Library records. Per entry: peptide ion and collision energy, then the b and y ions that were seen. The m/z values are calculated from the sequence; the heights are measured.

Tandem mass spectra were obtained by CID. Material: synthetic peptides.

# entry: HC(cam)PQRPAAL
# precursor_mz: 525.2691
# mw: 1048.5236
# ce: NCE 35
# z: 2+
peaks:
203.139,1 [y2]
264.169,1 [y5²⁺]
274.176,1 [y3]
298.097,39 [b2]
328.198,1 [y6²⁺]
340.158,1 [b5²⁺]
371.229,3 [y4]
376.724,1 [y7²⁺]
388.685,1 [b6²⁺]
395.150,1 [b3]
424.203,2 [b7²⁺]
456.740,24 [y8²⁺]
459.722,7 [b8²⁺]
527.330,1 [y5]
655.389,1 [y6]
679.309,3 [b5]
752.441,100 [y7]
776.362,1 [b6]
847.399,1 [b7]
912.472,13 [y8]
918.436,1 [b8]
$$$$

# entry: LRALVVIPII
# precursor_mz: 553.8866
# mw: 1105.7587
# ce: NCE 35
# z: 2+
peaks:
245.186,1 [y2]
270.192,1 [b2]
277.195,1 [b5²⁺]
342.239,77 [y3]
383.271,3 [b7²⁺]
431.797,23 [b8²⁺]
454.314,2 [b4]
455.323,12 [y4]
488.339,29 [b9²⁺]
497.345,1 [y9²⁺]
652.450,13 [b6]
653.460,4 [y6]
765.535,100 [b7]
766.544,33 [y7]
837.581,1 [y8]
862.587,1 [b8]
975.671,4 [b9]
993.682,1 [y9]
$$$$

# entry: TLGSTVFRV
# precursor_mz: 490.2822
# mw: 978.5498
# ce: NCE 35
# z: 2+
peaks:
215.139,33 [b2]
272.160,5 [b3]
274.187,4 [y2]
311.190,1 [y5²⁺]
354.706,1 [y6²⁺]
359.193,5 [b4]
421.256,18 [y3]
431.743,24 [b8²⁺]
439.758,2 [y8²⁺]
460.240,6 [b5]
520.324,17 [y4]
559.309,5 [b6]
621.372,13 [y5]
706.377,1 [b7]
708.404,6 [y6]
765.425,100 [y7]
862.478,2 [b8]
878.509,1 [y8]
$$$$

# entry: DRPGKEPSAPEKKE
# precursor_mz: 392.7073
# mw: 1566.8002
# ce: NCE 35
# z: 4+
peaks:
136.571,1 [b2²⁺]
148.060,3 [y1]
185.098,2 [b3²⁺]
202.629,4 [y3²⁺]
210.787,1 [y5³⁺]
228.454,1 [b6³⁺]
260.805,1 [b7³⁺]
263.476,1 [y7³⁺]
267.150,1 [y4²⁺]
272.135,14 [b2]
276.155,6 [y2]
277.656,5 [b5²⁺]
289.815,2 [b8³⁺]
295.827,22 [y8³⁺]
315.676,56 [y5²⁺]
342.177,39 [b6²⁺]
345.845,4 [b10³⁺]
351.195,14 [y6²⁺]
381.540,11 [y10³⁺]
394.711,1 [y7²⁺]
400.547,2 [y11³⁺]
404.250,6 [y3]
426.210,12 [b4]
431.558,1 [b12³⁺]
432.898,12 [y12³⁺]
434.220,17 [b8²⁺]
443.237,100 [y8²⁺]
469.738,23 [b9²⁺]
474.256,12 [b13³⁺]
484.932,1 [y13³⁺]
507.759,4 [y9²⁺]
518.265,1 [b10²⁺]
533.293,4 [y4]
554.305,15 [b5]
571.806,1 [y10²⁺]
582.786,5 [b11²⁺]
630.346,13 [y5]
646.833,1 [b12²⁺]
683.347,4 [b6]
701.383,3 [y6]
780.400,1 [b7]
788.415,1 [y7]
867.432,1 [b8]
885.468,1 [y8]
938.469,1 [b9]
$$$$

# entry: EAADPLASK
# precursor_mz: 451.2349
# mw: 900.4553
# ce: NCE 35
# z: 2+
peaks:
147.113,1 [y1]
201.087,1 [b2]
234.145,8 [y2]
258.163,1 [y5²⁺]
272.124,1 [b3]
305.182,7 [y3]
315.676,1 [y6²⁺]
351.195,6 [y7²⁺]
387.151,1 [b4]
418.266,2 [y4]
484.204,2 [b5]
515.319,100 [y5]
630.346,7 [y6]
668.325,1 [b7]
701.383,4 [y7]
755.357,1 [b8]
772.420,1 [y8]
$$$$